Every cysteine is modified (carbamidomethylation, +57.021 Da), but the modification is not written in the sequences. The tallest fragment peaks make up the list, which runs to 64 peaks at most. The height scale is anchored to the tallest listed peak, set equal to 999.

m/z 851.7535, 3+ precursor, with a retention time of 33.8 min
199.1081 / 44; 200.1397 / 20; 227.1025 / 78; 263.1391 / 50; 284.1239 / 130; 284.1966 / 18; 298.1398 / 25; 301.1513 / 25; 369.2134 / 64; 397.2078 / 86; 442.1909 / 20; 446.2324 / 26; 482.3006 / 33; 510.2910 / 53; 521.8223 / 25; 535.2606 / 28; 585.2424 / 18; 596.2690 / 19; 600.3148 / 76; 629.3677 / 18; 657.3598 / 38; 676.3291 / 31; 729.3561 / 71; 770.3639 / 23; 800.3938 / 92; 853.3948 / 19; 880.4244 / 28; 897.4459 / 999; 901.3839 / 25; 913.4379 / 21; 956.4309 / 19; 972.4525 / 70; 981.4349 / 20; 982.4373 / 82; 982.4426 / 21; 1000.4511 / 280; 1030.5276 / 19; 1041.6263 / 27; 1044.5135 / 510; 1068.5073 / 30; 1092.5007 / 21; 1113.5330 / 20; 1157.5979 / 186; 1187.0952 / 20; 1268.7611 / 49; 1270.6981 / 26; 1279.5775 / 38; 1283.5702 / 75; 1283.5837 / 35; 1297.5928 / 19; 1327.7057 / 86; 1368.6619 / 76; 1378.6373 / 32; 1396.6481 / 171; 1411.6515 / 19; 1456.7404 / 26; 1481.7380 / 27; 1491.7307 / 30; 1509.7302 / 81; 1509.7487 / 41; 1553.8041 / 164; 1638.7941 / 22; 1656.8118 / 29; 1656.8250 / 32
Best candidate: SAEKHSCTVPEGLLFPAEYYVR (high, 99%)
Mods: only the fixed ones; Elemental formula: C115H173N29O35S; Calculated mass: 2552.2370 Da; Error: +0.7 ppm; Bonds covered: 11 of 21; Organism: Homo sapiens; Observed mass: 2552.239 Da; Peptide ends: one end was not made by the enzyme; Order taken from the database: S1-T8, Y19-R22
Assigned peaks:
199.1081  internal PE-CO
227.1025  internal PE
263.1391  internal YV
284.1239  internal PEG
284.1966  internal GLL
298.1398  internal PAE
397.2078  internal PEGL
442.1909  b8-H2O++
510.2910  internal PEGLL
535.2606  b5-H2O
600.3148  y4
657.3598  internal PEGLLF
729.3561  y5
800.3938  y6
880.4244  y7-NH3
897.4459  y7
901.3839  b8
972.4525  a9
982.4426  b9-H2O
1000.4511  b9
1044.5135  y8
1157.5979  y9
1283.5702  b12
1327.7057  y11
1368.6619  a13
1378.6373  b13-H2O
1396.6481  b13
1456.7404  y12
1481.7380  a14
1491.7307  b14-H2O
1509.7302  b14
1553.8041  y13
1638.7941  b15-H2O
1656.8118  b15

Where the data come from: The biological source of the sample is Homo sapiens. Enzyme used for proteolysis: trypsin. Fragment spectra were generated by HCD and measured on Q Exactive.